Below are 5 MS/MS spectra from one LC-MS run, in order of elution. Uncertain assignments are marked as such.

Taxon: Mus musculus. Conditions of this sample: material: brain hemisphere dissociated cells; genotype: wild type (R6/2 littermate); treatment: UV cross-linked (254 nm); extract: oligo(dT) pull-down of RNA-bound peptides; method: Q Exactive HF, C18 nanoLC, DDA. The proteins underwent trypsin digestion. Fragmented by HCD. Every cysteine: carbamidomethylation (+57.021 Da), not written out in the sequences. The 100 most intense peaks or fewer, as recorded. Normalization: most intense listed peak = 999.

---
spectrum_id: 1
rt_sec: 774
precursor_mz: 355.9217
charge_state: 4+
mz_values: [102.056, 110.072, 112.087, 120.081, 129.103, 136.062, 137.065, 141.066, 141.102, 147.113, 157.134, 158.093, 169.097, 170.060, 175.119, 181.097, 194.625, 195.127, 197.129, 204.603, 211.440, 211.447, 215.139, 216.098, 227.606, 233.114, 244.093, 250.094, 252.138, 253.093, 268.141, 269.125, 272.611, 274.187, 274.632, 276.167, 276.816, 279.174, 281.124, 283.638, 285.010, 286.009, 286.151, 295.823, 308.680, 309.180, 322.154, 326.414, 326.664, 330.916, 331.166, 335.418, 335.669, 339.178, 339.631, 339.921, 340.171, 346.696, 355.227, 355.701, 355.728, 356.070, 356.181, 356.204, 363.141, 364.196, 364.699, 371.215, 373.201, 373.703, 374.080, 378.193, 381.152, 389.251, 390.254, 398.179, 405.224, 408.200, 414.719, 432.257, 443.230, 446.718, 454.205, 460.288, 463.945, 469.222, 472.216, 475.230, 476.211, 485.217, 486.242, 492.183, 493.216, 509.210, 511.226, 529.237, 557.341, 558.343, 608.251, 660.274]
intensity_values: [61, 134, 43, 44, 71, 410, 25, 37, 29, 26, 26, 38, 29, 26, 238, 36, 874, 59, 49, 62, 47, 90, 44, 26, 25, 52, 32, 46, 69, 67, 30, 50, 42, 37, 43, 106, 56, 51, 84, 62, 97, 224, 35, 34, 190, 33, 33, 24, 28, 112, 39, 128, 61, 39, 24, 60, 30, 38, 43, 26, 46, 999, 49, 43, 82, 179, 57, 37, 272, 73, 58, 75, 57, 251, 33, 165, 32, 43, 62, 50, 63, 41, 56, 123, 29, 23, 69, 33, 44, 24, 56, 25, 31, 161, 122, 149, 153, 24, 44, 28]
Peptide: ERAN(+0.98)GM(+15.99)ELDGRR (prob. 99%)
Elemental formula: C54H93N21O22S
Calculated monoisotopic mass: 1419.6525 Da
Precursor error: +3.7 ppm
Cleavages seen: 8 of 11
Measured neutral mass: 1419.658 Da
Order not shown by the fragments: E1-R2, A3-N4, G10-R11
What each peak is:
y1 175.119
y3²⁺ 194.625
y4²⁺ 252.138
y5²⁺ 308.680
y6²⁺ 373.201
y7²⁺ 446.718
y8²⁺ 475.230
b2 286.151
b4 472.216
b5 529.237
y1-NH3 158.093
y3-NH3 371.215
y4-NH3 486.242
y6-H2O²⁺ 364.196
y7-CH4SO²⁺ 414.719
y8-CH4SO²⁺ 443.230
b2-H2O 268.141
b2-NH3 269.125
b3-H2O 339.178
b4-H2O 454.205
b4-H2O²⁺ 227.606
b5-H2O 511.226
a1 102.056
parent-CH4SO⁴⁺ 339.921
internal AN(+0.98)G 244.093
immonium R-NH3 112.087
y3²⁺ iso1 195.127
y5²⁺ iso1 309.180
parent-CH4SO⁴⁺ iso1 340.171
y6-H2O²⁺ iso1 364.699
y6²⁺ iso1 373.703

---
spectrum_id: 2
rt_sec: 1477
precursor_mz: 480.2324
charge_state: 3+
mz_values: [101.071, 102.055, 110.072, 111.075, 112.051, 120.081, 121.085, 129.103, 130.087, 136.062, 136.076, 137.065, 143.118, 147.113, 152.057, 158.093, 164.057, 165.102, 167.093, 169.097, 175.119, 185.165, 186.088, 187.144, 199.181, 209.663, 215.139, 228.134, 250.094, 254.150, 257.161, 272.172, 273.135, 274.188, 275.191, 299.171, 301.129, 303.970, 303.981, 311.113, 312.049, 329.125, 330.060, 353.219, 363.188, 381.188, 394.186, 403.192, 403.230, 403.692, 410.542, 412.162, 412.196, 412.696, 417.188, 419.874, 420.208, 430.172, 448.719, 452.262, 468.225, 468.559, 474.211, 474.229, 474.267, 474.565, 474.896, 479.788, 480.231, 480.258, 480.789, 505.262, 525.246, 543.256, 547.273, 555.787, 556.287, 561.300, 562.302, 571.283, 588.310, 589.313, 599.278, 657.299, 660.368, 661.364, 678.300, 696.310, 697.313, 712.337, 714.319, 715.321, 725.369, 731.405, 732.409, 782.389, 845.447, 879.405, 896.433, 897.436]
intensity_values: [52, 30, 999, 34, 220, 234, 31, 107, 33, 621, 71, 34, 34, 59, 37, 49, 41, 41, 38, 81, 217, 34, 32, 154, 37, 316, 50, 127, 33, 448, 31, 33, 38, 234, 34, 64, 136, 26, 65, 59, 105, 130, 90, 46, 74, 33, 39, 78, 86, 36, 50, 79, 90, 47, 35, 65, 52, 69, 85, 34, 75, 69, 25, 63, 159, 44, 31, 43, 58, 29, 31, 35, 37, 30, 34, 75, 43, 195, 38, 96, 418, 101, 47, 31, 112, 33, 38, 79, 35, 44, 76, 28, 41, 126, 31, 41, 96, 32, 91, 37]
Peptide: (+27.99)-YHTINGHNAEVR (prob. 90%)
Elemental formula: C61H91N21O20
Calculated monoisotopic mass: 1437.6749 Da
Precursor error: +0.3 ppm
Cleavages seen: 10 of 11
Measured neutral mass: 1437.675 Da
Order not shown by the fragments: Y1-H2
What each peak is:
y1 175.119
y2 274.188
y3 403.230
y4 474.267
y5 588.310
y6 725.369
y6²⁺ 363.188
y7 782.389
y8 896.433
y8²⁺ 448.719
y9²⁺ 505.262
y10²⁺ 555.787
b2 329.125
b3 430.172
b4 543.256
b5 657.299
b6 714.319
y1-NH3 158.093
y2-NH3 257.161
y5-NH3 571.283
y8-NH3 879.405
y10-NH3²⁺ 547.273
b2-H2O 311.113
b3-H2O 412.162
b4-H2O 525.246
b6-H2O 696.310
b7-H2O²⁺ 417.188
b8-H2O²⁺ 474.211
a2 301.129
parent-H2O³⁺ 474.229
parent³⁺ 480.231
internal NA 186.088
internal TI-CO 187.144
internal TI 215.139
internal IN 228.134
immonium E 102.055
immonium H 110.072
immonium Y 136.076
immonium H iso1 111.075
y2 iso1 275.191
parent-H2O³⁺ iso1 474.565
parent-H2O³⁺ iso2 474.896
y10²⁺ iso1 556.287
y5 iso1 589.313
b6-H2O iso1 697.313
b6 iso1 715.321
y8 iso1 897.436

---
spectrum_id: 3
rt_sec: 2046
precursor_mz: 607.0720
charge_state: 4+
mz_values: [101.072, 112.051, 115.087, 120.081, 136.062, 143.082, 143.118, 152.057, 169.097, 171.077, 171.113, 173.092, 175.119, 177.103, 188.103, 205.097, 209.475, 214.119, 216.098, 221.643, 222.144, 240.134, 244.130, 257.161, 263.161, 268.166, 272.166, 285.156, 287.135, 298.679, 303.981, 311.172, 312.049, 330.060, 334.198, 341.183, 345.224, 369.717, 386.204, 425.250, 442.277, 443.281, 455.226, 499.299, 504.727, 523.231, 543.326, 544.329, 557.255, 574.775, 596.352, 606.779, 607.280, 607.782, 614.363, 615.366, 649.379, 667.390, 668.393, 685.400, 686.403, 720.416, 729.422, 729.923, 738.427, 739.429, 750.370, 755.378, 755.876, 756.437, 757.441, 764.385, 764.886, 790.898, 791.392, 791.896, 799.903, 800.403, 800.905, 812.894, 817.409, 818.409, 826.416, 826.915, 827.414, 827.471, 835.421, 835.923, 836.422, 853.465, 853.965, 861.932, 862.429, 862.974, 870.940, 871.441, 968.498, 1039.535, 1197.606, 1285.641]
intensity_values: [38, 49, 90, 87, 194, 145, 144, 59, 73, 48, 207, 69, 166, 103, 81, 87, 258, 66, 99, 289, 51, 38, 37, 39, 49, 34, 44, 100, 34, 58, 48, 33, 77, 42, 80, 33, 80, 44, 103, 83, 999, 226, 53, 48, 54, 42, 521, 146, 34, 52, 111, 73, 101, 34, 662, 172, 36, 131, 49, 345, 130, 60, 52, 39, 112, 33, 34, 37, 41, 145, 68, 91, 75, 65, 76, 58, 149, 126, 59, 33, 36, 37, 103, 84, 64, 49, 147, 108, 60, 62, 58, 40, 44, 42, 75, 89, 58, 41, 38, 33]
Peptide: VANTSTQTM(+15.99)GPR(+28.03)PAAAAAAATPAVR (prob. 80%)
Measured neutral mass: 2424.259 Da
What each peak is:
y1 175.119
y3 345.224
y4 442.277
y4²⁺ 221.643
y5 543.326
y5²⁺ 272.166
y6 614.363
y7 685.400
y8 756.437
y9 827.471
y16²⁺ 738.427
b2 171.113
b3 285.156
b4 386.204
b15²⁺ 764.385
b16²⁺ 799.903
b17²⁺ 835.421
b18²⁺ 870.940
y4-NH3 425.250
y5-H2O²⁺ 263.161
y6-H2O 596.352
y6-H2O²⁺ 298.679
y7-H2O 667.390
y7-H2O²⁺ 334.198
y8-H2O²⁺ 369.717
y16-H2O²⁺ 729.422
y18-H2O²⁺ 853.465
b5-H2O 455.226
b6-NH3 557.255
b15-H2O²⁺ 755.378
b15-NH3²⁺ 755.876
b16-H2O²⁺ 790.898
b16-NH3²⁺ 791.392
b17-H2O²⁺ 826.416
b18-H2O²⁺ 861.932
a2 143.118
a3 257.161
internal AA-CO 115.087
internal AA 143.082
internal PA 169.097
internal AT 173.092
internal NT-CO 188.103
internal AAA 214.119
internal NT 216.098
internal PAA 240.134
internal AAT 244.130
internal PAV 268.166
internal ANT 287.135
internal PAAA 311.172
internal AATP 341.183
immonium Q 101.072
y4²⁺ iso1 222.144
y4 iso1 443.281
y5 iso1 544.329
y6 iso1 615.366
y7-H2O iso1 668.393
y7 iso1 686.403
y16-H2O²⁺ iso1 729.923
y8 iso1 757.441
b15²⁺ iso1 764.886
b16-NH3²⁺ iso1 791.896
b16²⁺ iso1 800.403
b16²⁺ iso2 800.905
b17-H2O²⁺ iso1 826.915
b17-H2O²⁺ iso2 827.414
b17²⁺ iso1 835.923
b17²⁺ iso2 836.422
y18-H2O²⁺ iso1 853.965
b18-H2O²⁺ iso1 862.429
b18²⁺ iso1 871.441

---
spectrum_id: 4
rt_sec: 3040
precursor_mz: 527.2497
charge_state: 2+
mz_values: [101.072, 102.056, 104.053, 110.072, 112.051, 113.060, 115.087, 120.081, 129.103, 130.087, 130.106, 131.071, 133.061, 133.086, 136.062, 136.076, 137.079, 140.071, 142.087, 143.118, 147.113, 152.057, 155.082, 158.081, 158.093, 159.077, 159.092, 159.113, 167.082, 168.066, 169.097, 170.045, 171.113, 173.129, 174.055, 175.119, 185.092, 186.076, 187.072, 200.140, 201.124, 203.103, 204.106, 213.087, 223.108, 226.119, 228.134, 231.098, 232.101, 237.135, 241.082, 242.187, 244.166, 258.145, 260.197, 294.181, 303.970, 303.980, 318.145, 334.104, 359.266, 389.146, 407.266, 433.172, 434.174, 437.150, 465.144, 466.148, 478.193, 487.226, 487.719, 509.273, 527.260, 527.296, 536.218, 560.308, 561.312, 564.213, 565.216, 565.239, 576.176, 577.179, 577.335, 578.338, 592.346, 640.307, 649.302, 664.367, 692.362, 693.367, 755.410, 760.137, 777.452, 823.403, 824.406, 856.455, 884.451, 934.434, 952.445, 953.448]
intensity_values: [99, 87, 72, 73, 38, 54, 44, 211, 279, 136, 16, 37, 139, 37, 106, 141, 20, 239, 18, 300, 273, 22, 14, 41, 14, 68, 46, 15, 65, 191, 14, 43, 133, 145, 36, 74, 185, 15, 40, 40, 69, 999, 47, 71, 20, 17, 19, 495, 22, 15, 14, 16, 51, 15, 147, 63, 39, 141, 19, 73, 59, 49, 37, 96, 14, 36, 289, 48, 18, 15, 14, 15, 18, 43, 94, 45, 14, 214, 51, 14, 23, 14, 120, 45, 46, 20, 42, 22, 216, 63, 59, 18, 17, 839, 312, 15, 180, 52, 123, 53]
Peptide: TEMDW(+31.99)VLK (prob. 90%)
Elemental formula: C46H72N10O16S
Calculated monoisotopic mass: 1052.4848 Da
Precursor error: +0.0 ppm
Cleavages seen: 7 of 7
Measured neutral mass: 1052.485 Da
Order not shown by the fragments: none
What each peak is:
y1 147.113
y2 260.197
y3 359.266
y4 577.335
y5 692.362
y6 823.403
y7 952.445
b2 231.098
y1-H2O 129.103
y1-NH3 130.087
y2-H2O 242.187
y4-NH3 560.308
y7-H2O 934.434
b2-H2O 213.087
a2 203.103
internal W(+31.99)V 318.145
internal DW(+31.99) 334.104
internal DW(+31.99)V 433.172
internal MDW(+31.99) 465.144
internal MDW(+31.99)V 564.213
immonium E 102.056
immonium M 104.053
immonium W 159.092
y1-H2O iso1 130.106
a2 iso1 204.106
b2 iso1 232.101
internal DW(+31.99)V iso1 434.174
internal MDW(+31.99) iso1 466.148
y4-NH3 iso1 561.312
internal MDW(+31.99)V iso1 565.216
y4 iso1 578.338
y5 iso1 693.367
y6 iso1 824.406
y7 iso1 953.448

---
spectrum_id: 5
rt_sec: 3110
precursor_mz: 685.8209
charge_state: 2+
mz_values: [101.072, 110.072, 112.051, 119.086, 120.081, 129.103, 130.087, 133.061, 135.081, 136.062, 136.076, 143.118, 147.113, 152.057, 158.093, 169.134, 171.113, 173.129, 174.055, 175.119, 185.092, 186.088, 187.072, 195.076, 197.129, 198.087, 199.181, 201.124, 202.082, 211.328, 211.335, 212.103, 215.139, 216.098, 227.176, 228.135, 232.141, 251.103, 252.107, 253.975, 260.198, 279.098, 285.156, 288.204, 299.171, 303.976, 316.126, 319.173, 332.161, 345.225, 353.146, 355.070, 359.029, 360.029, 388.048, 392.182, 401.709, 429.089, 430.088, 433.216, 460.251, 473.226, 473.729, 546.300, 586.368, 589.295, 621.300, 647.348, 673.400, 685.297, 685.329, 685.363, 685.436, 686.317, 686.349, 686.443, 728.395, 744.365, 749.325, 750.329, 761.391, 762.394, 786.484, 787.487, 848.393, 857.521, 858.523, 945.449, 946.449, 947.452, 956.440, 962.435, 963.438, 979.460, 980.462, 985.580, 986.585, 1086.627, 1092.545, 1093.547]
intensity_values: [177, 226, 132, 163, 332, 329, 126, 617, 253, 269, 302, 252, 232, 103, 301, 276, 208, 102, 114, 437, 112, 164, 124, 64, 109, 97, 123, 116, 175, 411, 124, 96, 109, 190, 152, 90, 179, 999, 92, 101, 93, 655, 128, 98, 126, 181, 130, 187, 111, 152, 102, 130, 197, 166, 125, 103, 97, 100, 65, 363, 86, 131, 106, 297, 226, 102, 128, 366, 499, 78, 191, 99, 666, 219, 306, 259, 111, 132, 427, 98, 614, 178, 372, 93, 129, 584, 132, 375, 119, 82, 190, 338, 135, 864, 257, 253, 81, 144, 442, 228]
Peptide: DYIW(+31.99)NTLNSGR (prob. 90%)
Elemental formula: C59H87N17O21
Calculated monoisotopic mass: 1369.6262 Da
Precursor error: +0.7 ppm
Cleavages seen: 9 of 10
Measured neutral mass: 1369.627 Da
Order not shown by the fragments: D1-Y2
What each peak is:
y1 175.119
y2 232.141
y3 319.173
y4 433.216
y5 546.300
y6 647.348
y7 761.391
y8 979.460
y9 1092.545
b2 279.098
b3 392.182
y1-NH3 158.093
y7-NH3 744.365
y8-NH3 962.435
a2 251.103
immonium Y 136.076
a2 iso1 252.107
y7 iso1 762.394
y8-NH3 iso1 963.438
y8 iso1 980.462
y9 iso1 1093.547